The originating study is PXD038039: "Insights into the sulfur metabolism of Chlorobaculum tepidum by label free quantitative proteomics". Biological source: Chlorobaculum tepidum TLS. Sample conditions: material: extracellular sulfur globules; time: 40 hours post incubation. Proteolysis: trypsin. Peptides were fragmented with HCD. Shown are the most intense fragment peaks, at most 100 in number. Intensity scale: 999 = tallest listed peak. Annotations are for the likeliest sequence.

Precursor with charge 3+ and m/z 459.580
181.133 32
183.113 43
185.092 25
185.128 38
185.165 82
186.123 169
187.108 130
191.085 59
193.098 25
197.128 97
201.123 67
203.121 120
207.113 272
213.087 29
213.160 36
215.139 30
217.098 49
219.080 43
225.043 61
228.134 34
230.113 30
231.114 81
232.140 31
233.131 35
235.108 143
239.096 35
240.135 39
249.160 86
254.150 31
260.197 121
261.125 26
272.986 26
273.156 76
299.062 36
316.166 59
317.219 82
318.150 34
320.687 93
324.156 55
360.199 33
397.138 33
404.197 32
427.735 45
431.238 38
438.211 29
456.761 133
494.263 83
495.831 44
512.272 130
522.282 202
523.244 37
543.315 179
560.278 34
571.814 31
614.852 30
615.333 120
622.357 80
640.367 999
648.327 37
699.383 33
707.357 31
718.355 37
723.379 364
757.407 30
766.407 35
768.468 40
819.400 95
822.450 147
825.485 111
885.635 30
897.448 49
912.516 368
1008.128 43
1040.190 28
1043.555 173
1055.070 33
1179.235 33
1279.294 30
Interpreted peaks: 186.123 -> int. GK, 187.108 -> int. SV, 191.085 -> int. MS-CO, 203.121 -> int. VM-CO, 207.113 -> a2, 217.098 -> b2-H2O, 219.080 -> int. MS, 231.114 -> int. VM, 235.108 -> b2, 260.197 -> y2, 273.156 -> int. SGK, 316.166 -> b3-H2O, 317.219 -> y3, 318.150 -> int. SVM, 320.687 -> y6(2+), 324.156 -> int. PPE, 404.197 -> int. MSGK, 456.761 -> y9(2+), 494.263 -> int. PPEGL, 522.282 -> y10(2+), 543.315 -> y5, 571.814 -> y11(2+), 615.333 -> y12(2+), 622.357 -> y6-H2O, 640.367 -> y6, 768.468 -> y7, 825.485 -> y8, 912.516 -> y9, 1043.555 -> y10
First choice: FSVMSGKPPEGLK (secure)
Mods: none | Elemental formula: C62H101N15O18S | Backbone bonds with an ion: 10 of 12 | Protein match: Glycosyl transferase (CT0219, Q8KFV2) | Residues whose order the peaks leave open: P9-E10, L12-K13